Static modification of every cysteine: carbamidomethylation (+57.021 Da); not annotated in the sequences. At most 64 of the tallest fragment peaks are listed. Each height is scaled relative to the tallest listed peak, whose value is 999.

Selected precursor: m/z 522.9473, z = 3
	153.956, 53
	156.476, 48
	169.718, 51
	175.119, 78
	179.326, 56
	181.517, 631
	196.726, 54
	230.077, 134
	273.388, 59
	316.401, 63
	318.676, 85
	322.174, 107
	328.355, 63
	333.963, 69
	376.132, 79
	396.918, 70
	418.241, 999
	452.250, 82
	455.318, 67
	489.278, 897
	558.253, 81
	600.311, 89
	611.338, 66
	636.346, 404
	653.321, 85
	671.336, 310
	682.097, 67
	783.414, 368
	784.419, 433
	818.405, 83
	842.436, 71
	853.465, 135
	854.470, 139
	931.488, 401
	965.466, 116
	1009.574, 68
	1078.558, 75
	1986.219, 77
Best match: GGDAEKIIFFAGVSR (prob. 99%)
PTMs: none | Elemental formula: C71H111N19O21 | Precursor error: -0.1 ppm | Cleavages seen: 8 of 14 | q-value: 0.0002
Fragment annotation: y1+ (175.119), b3+ (230.077), y6++ (318.676), y4+ (418.241), y5+ (489.278), b6+ (558.253), y6+ (636.346), b7-H2O+ (653.321), b7+ (671.336), y7+ (783.414), b8+ (784.419), b9+ (931.488), y9+ (1009.574), b10+ (1078.558)

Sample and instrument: The biological material was derived from Chlamydomonas reinhardtii. Experimental condition: strain: CC-4422 (dhc1b-3, mt+); genotype: dhc1b-3 temperature-sensitive dynein-2 heavy chain mutant; material: cilia; treatment: 34 °C for 10 hours, in situ DSSO cross-linking; medium: Tris-acetate-phosphate (TAP); extract: DSSO cross-linked peptides, size exclusion chromatography fraction; fraction: SEC C4. The proteins underwent trypsin digestion. Spectra from Orbitrap Eclipse.